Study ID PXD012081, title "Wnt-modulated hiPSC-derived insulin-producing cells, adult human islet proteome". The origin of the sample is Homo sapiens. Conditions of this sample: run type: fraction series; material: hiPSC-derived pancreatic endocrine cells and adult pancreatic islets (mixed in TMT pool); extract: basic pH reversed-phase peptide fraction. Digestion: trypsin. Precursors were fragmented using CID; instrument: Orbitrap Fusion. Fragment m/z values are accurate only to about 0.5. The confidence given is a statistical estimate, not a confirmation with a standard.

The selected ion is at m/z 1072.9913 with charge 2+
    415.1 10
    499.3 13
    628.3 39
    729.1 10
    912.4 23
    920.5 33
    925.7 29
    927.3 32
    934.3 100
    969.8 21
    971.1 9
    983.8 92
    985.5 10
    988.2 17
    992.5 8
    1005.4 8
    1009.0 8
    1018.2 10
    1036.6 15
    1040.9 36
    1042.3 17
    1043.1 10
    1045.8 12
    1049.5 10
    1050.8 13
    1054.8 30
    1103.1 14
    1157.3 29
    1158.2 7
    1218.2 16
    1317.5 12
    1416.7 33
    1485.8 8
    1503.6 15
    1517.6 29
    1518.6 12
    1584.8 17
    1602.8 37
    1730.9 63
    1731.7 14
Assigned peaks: 415.1: y3, 729.1: y6, 988.2: y8, 1103.1: y9, 1218.2: y10, 1517.6: y13, 499.3: b3, 628.3: b4, 927.3: b7, 1042.3: b8, 1157.3: b9, 1317.5: b10, 1416.7: b11, 1503.6: b12, 1602.8: b13, 1730.9: b14, 934.3: b15++, 983.8: b16++, 1485.8: b12-H2O, 1584.8: b13-H2O, 1043.1: b8 13C, 1158.2: b9 13C, 1518.6: y13 13C, 1731.7: b14 13C
Candidate sequences:
  [TMT6plex]-LGVEPSDDDC[Carbamidomethyl]VSVQHVC[Carbamidomethyl] | 0.99
Chemical formula: C85[13C]4H142N23[15N]O33S2; Precursor error: -1.7 ppm; Explained intensity: 70%; Cleavages seen: 12 of 16; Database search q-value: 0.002; Source protein: Hexokinase-1 (HK1, P19367); Protein positions: 359-375; Species: Homo sapiens; Peptide ends: one end was not made by the enzyme